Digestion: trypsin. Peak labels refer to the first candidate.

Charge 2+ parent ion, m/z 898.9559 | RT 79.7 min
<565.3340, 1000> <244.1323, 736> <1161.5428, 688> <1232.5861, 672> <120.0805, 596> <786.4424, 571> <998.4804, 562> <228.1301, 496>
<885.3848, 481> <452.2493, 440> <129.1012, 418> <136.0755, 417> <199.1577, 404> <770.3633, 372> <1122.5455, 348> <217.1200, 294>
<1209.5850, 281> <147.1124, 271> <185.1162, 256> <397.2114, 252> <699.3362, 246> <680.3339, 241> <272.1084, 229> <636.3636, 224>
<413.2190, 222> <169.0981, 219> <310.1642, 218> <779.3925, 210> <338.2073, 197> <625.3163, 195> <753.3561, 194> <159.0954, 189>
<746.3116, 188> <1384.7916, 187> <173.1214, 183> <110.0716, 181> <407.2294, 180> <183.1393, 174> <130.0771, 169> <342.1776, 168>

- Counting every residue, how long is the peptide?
  The peptide is 16 residues long.

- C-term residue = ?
  It is lysine (K).

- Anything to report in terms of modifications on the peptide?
  Yes. On the peptide: cyclisation to pyroglutamate on the N-terminus.

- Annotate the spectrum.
  129.1012	y1-H2O
136.0755	imm Y
147.1124	y1
338.2073	b3
397.2114	y3
452.2493	b4
565.3340	b5
636.3636	b6
699.3362	y6
753.3561	y7-NH3
770.3633	y7
885.3848	y8
998.4804	y9
1161.5428	y10
1232.5861	y11

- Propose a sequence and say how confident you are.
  {"[Gln->pyro-Glu]-QLLNLAYLDATNSSYK": 0.99}

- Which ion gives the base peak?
  That peak, m/z 565.3340, is b5: the first 5 residues (QLLNL), charge 1+.